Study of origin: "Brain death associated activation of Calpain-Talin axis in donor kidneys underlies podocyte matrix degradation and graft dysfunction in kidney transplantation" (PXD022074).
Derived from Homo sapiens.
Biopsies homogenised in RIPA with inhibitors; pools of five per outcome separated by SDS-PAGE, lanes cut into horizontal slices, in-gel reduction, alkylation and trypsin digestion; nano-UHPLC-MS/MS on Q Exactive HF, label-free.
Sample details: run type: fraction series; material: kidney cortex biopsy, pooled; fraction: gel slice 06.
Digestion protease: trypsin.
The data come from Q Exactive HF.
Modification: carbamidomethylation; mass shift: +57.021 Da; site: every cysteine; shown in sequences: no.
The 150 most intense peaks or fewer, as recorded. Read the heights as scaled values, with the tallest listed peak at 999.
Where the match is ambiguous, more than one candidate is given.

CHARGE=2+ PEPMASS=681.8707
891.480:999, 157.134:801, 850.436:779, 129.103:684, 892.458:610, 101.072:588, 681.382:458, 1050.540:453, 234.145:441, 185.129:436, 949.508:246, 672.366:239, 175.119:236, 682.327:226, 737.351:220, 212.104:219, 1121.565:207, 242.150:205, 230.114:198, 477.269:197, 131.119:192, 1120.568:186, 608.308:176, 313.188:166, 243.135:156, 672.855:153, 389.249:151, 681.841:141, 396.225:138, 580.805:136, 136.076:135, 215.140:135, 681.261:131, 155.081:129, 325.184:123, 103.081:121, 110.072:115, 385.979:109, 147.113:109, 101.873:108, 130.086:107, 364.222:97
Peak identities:
| m/z | ion |
|---|---|
| 101.07 | Imm-Q |
| 129.10 | y1-H2O |
| 130.09 | y1-NH3 |
| 147.11 | y1 |
| 157.13 | a2 |
| 185.13 | b2 |
| 212.10 | int QT-H2O |
| 215.14 | int IE-CO |
| 230.11 | int QT |
| 234.15 | y2 |
| 242.15 | int LQ |
| 243.14 | int IE |
| 313.19 | b3 |
| 396.23 | b4-H2O |
| 477.27 | y4 |
| 580.81 | y10-H2O 2+ |
| 608.31 | y5 |
| 737.35 | y6 |
| 850.44 | y7 |
| 949.51 | y8 |
Call: ALQTVIEMKDSK
Match confidence: 0.99
Modifications: none
Chemical formula: C58H103N15O20S
Calculated mass: 1361.7225 Da
Error: +3.2 ppm
From protein: ELKS/Rab6-interacting/CAST family member 1 (ERC1, Q8IUD2)
Species: Homo sapiens